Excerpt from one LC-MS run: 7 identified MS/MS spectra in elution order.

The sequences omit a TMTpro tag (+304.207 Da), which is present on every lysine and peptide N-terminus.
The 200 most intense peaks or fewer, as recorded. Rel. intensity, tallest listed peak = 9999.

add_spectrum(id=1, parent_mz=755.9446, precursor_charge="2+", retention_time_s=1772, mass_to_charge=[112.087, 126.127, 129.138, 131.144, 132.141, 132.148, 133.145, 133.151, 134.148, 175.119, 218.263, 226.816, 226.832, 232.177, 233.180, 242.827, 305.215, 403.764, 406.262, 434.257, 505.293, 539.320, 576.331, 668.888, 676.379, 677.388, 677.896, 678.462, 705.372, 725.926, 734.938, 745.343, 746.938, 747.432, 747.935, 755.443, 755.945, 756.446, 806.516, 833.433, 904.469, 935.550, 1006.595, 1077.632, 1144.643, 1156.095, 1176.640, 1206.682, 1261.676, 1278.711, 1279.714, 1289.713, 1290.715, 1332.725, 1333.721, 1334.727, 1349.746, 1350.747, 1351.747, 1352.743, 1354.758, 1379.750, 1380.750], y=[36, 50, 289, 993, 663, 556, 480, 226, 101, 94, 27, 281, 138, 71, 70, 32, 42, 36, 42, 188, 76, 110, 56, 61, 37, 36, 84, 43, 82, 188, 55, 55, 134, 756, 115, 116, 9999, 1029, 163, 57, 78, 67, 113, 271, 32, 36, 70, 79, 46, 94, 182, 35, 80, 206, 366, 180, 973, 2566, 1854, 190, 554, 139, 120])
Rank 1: EAAEQAKR
Confidence in the match: confident, 99%
Fragment ions:
* 175.119 = y1
* 678.462 = y3
* 806.516 = y4
* 403.764 = y4²⁺
* 1006.595 = y6
* 1077.632 = y7
* 539.320 = y7²⁺
* 434.257 = b1
* 505.293 = b2
* 576.331 = b3
* 705.372 = b4
* 833.433 = b5
* 904.469 = b6
* 668.888 = b7²⁺
* 406.262 = a1
* 746.938 = precursor-H2O²⁺
* 747.432 = precursor-NH3²⁺
* 755.945 = precursor²⁺
* 112.087 = Imm-R-NH3
* 305.215 = cleaved tag
* 126.127 = reporter ion
* 129.138 = reporter ion
* 131.144 = reporter ion
* 132.141 = reporter ion
* 132.148 = reporter ion
* 133.145 = reporter ion
* 133.151 = reporter ion
* 134.148 = reporter ion
* 747.935 = precursor-NH3²⁺+i
* 756.446 = precursor²⁺+i

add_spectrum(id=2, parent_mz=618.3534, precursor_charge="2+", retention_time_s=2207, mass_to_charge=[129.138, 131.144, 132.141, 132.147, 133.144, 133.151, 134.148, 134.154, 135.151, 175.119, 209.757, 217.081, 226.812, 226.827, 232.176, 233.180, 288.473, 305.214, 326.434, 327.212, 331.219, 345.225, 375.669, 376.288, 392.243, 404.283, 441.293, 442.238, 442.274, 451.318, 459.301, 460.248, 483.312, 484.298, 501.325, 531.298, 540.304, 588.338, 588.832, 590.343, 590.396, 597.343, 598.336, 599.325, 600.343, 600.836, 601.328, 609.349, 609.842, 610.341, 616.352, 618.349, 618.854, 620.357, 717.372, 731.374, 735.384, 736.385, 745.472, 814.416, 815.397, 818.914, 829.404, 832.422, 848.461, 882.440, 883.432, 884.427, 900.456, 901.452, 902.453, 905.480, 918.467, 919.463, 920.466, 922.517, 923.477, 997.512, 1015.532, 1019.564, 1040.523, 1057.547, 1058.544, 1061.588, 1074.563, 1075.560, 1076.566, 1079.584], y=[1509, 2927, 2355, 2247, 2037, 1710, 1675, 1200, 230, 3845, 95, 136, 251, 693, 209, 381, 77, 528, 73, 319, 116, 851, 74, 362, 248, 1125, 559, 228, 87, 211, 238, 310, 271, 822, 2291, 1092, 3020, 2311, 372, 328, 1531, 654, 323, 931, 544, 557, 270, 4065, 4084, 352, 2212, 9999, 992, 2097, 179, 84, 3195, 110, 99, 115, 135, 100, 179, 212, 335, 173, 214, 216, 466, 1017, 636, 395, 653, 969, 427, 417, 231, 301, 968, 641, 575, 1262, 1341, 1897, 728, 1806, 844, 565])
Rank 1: VTDDIGRR
Confidence in the match: confident, 99%
Fragment ions:
* 175.119 = y1
* 331.219 = y2
* 501.325 = y4
* 616.352 = y5
* 731.374 = y6
* 832.422 = y7
* 404.283 = b1
* 620.357 = b3
* 735.384 = b4
* 848.461 = b5
* 905.480 = b6
* 1061.588 = b7
* 531.298 = b7²⁺
* 483.312 = y4-H2O
* 484.298 = y4-NH3
* 598.336 = y5-H2O
* 599.325 = y5-NH3
* 814.416 = y7-H2O
* 815.397 = y7-NH3
* 717.372 = b4-H2O
* 376.288 = a1
* 609.349 = precursor-H2O²⁺
* 609.842 = precursor-NH3²⁺
* 618.349 = precursor²⁺
* 217.081 = internal-TD
* 327.212 = internal-IGR
* 442.238 = internal-DIGR
* 305.214 = cleaved tag
* 129.138 = reporter ion
* 131.144 = reporter ion
* 132.141 = reporter ion
* 132.147 = reporter ion
* 133.144 = reporter ion
* 133.151 = reporter ion
* 134.148 = reporter ion
* 134.154 = reporter ion
* 135.151 = reporter ion
* 610.341 = precursor-NH3²⁺+i
* 618.854 = precursor²⁺+i
* 736.385 = b4+i

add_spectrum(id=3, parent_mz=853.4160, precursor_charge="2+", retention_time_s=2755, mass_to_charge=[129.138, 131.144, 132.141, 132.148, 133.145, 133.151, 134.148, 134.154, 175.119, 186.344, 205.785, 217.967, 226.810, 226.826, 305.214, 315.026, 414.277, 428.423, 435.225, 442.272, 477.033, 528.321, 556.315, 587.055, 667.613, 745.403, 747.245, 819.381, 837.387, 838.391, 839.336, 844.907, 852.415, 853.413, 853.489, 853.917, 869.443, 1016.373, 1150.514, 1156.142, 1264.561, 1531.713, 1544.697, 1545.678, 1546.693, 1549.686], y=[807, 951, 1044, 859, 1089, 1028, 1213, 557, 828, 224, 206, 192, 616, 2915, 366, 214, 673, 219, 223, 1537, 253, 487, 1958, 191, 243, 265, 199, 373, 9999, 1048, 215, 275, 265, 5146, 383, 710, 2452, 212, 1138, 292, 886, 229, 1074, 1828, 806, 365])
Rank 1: HNPTDPTWYDR
Confidence in the match: fairly confident, 90%
Fragment ions:
* 175.119 = y1
* 837.387 = y6
* 1150.514 = y9
* 1264.561 = y10
* 442.272 = b1
* 556.315 = b2
* 869.443 = b5
* 435.225 = b5²⁺
* 1531.713 = b10
* 819.381 = y6-H2O
* 414.277 = a1
* 528.321 = a2
* 844.907 = precursor-NH3²⁺
* 853.413 = precursor²⁺
* 305.214 = cleaved tag
* 129.138 = reporter ion
* 131.144 = reporter ion
* 132.141 = reporter ion
* 132.148 = reporter ion
* 133.145 = reporter ion
* 133.151 = reporter ion
* 134.148 = reporter ion
* 134.154 = reporter ion
* 838.391 = y6+i
* 853.917 = precursor²⁺+i

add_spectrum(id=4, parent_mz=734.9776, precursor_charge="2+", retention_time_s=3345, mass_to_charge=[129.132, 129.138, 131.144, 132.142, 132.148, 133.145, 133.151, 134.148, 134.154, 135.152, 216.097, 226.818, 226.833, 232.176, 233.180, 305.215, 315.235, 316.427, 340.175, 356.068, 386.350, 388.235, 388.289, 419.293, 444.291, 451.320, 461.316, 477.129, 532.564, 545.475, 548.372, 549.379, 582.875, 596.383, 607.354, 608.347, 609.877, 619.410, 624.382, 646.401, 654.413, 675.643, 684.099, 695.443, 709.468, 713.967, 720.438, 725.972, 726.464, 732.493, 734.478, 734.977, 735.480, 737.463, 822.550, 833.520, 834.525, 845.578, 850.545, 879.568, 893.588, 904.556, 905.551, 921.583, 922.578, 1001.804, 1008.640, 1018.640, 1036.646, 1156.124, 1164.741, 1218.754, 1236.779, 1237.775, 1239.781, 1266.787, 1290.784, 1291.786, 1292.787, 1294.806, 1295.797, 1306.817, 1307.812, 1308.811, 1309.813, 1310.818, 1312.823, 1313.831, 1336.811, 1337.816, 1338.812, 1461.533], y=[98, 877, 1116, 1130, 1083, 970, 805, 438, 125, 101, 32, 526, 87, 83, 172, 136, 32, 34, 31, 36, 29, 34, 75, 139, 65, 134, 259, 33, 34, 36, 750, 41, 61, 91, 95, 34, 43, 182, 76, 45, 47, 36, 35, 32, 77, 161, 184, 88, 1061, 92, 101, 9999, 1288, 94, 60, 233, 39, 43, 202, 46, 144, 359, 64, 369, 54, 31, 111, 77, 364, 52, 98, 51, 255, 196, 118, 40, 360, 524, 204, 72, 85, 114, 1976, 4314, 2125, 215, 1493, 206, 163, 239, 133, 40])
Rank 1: RYILAPK
Confidence in the match: confident, 99%
Fragment ions:
* 451.320 = y1
* 548.372 = y2
* 619.410 = y3
* 732.493 = y4
* 845.578 = y5
* 1008.640 = y6
* 461.316 = b1
* 624.382 = b2
* 737.463 = b3
* 850.545 = b4
* 921.583 = b5
* 1018.640 = b6
* 607.354 = b2-NH3
* 720.438 = b3-NH3
* 833.520 = b4-NH3
* 904.556 = b5-NH3
* 596.383 = a2
* 709.468 = a3
* 822.550 = a4
* 893.588 = a5
* 725.972 = precursor-H2O²⁺
* 726.464 = precursor-NH3²⁺
* 734.977 = precursor²⁺
* 305.215 = cleaved tag
* 129.132 = reporter ion
* 129.138 = reporter ion
* 131.144 = reporter ion
* 132.142 = reporter ion
* 132.148 = reporter ion
* 133.145 = reporter ion
* 133.151 = reporter ion
* 134.148 = reporter ion
* 134.154 = reporter ion
* 135.152 = reporter ion
* 549.379 = y2+i
* 735.480 = precursor²⁺+i
* 834.525 = b4-NH3+i
* 905.551 = b5-NH3+i
* 922.578 = b5+i

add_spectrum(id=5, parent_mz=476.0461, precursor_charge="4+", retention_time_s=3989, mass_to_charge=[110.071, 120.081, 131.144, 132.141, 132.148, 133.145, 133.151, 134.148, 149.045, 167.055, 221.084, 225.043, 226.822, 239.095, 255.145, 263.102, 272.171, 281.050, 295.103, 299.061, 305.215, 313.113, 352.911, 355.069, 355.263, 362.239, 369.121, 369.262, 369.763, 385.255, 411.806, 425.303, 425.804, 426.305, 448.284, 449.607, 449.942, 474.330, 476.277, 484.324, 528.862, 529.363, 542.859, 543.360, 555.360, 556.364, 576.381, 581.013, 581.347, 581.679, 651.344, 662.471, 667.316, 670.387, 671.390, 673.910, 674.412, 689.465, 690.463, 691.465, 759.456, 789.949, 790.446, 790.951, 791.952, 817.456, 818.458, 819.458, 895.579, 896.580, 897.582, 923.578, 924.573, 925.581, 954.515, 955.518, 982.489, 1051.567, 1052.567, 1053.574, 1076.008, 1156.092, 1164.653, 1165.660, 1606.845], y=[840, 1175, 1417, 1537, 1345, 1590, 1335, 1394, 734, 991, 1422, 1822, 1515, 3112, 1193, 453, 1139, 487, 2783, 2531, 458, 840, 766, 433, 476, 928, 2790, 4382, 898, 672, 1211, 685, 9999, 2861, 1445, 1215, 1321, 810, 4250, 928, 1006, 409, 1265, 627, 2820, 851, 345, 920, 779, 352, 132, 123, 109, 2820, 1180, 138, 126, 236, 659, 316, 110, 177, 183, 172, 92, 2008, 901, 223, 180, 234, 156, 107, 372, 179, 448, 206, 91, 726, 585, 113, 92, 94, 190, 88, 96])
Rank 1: KLPHFDAVIPR
Confidence in the match: confident, 99%
Fragment ions:
* 272.171 = y2
* 385.255 = y3
* 484.324 = y4
* 555.360 = y5
* 670.387 = y6
* 817.456 = y7
* 954.515 = y8
* 1051.567 = y9
* 1164.653 = y10
* 369.262 = b1²⁺
* 425.804 = b2²⁺
* 474.330 = b3²⁺
* 542.859 = b4²⁺
* 362.239 = b4³⁺
* 673.910 = b6²⁺
* 449.607 = b6³⁺
* 255.145 = y2-NH3
* 263.102 = internal-FD
* 667.316 = internal-PHFDAV
* 110.071 = Imm-H
* 120.081 = Imm-F
* 305.215 = cleaved tag
* 131.144 = reporter ion
* 132.141 = reporter ion
* 132.148 = reporter ion
* 133.145 = reporter ion
* 133.151 = reporter ion
* 134.148 = reporter ion
* 369.763 = b1²⁺+i
* 426.305 = b2²⁺+i
* 449.942 = b6³⁺+i
* 543.360 = b4²⁺+i
* 556.364 = y5+i
* 671.390 = y6+i
* 674.412 = b6²⁺+i
* 818.458 = y7+i
* 819.458 = y7+2i
* 955.518 = y8+i
* 1052.567 = y9+i
* 1053.574 = y9+2i
* 1165.660 = y10+i

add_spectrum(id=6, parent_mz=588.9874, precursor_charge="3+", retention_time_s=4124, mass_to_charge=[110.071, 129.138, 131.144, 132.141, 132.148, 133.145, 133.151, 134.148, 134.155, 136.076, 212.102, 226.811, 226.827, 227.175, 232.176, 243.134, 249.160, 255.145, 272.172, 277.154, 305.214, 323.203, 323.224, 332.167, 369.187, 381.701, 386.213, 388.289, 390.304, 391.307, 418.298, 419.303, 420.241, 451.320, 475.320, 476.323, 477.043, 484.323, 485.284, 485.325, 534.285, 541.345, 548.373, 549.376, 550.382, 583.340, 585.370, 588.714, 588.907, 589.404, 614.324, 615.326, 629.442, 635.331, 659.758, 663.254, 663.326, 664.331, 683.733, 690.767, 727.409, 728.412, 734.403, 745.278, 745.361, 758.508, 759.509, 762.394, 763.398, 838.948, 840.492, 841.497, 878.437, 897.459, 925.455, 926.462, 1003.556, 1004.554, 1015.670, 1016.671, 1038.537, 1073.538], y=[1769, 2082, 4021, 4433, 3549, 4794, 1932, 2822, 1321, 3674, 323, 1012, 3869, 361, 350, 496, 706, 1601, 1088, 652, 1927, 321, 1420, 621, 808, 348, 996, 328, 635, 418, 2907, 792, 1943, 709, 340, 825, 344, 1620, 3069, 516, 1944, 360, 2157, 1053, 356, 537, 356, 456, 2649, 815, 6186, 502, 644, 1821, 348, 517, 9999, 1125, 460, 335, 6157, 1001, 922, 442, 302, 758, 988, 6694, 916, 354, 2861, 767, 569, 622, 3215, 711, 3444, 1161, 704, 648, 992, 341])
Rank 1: DNEVYLIEVNPR
Confidence in the match: confident, 99%
Fragment ions:
* 272.172 = y2
* 386.213 = y3
* 485.284 = y4
* 614.324 = y5
* 727.409 = y6
* 840.492 = y7
* 1003.556 = y8
* 420.241 = b1
* 534.285 = b2
* 663.326 = b3
* 762.394 = b4
* 925.455 = b5
* 1038.537 = b6
* 255.145 = y2-NH3
* 369.187 = y3-NH3
* 745.361 = b4-NH3
* 635.331 = a3
* 734.403 = a4
* 897.459 = a5
* 212.102 = internal-NP
* 227.175 = internal-LI
* 243.134 = internal-IE
* 249.160 = internal-YL-CO
* 277.154 = internal-YL
* 136.076 = Imm-Y
* 305.214 = cleaved tag
* 129.138 = reporter ion
* 131.144 = reporter ion
* 132.141 = reporter ion
* 132.148 = reporter ion
* 133.145 = reporter ion
* 133.151 = reporter ion
* 134.148 = reporter ion
* 134.155 = reporter ion
* 615.326 = y5+i
* 664.331 = b3+i
* 728.412 = y6+i
* 763.398 = b4+i
* 841.497 = y7+i
* 926.462 = b5+i
* 1004.554 = y8+i

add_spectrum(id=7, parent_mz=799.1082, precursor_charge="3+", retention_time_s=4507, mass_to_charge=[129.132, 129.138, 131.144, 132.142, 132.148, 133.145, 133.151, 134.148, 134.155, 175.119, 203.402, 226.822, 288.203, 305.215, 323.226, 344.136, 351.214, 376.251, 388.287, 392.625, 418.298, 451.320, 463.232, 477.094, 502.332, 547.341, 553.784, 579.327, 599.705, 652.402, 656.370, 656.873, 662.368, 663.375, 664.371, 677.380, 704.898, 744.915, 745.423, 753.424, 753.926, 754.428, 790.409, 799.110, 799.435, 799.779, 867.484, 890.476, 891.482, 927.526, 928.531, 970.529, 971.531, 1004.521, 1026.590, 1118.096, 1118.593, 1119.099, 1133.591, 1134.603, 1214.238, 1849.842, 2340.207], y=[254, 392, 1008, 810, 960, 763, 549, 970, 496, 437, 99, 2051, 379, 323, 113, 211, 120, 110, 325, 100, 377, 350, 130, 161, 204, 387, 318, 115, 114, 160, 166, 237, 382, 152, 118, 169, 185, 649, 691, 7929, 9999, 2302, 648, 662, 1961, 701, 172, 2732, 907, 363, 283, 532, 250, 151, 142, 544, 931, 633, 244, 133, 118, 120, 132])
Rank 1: IEDIDPPREVPGAAETILR
Confidence in the match: confident, 99%
Fragment ions:
* 175.119 = y1
* 288.203 = y2
* 502.332 = y4
* 927.526 = y9
* 1026.590 = y10
* 656.370 = y12²⁺
* 704.898 = y13²⁺
* 753.424 = y14²⁺
* 867.484 = y16²⁺
* 418.298 = b1
* 547.341 = b2
* 662.368 = b3
* 890.476 = b5
* 744.915 = y14-NH3²⁺
* 799.110 = precursor³⁺
* 351.214 = internal-PPR
* 579.327 = internal-PPREV
* 305.215 = cleaved tag
* 129.132 = reporter ion
* 129.138 = reporter ion
* 131.144 = reporter ion
* 132.142 = reporter ion
* 132.148 = reporter ion
* 133.145 = reporter ion
* 133.151 = reporter ion
* 134.148 = reporter ion
* 134.155 = reporter ion
* 656.873 = y12²⁺+i
* 663.375 = b3+i
* 745.423 = y14-NH3²⁺+i
* 753.926 = y14²⁺+i
* 754.428 = y14²⁺+2i
* 891.482 = b5+i
* 928.531 = y9+i

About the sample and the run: Protease: trypsin. Analysis was carried out on Orbitrap Fusion Lumos.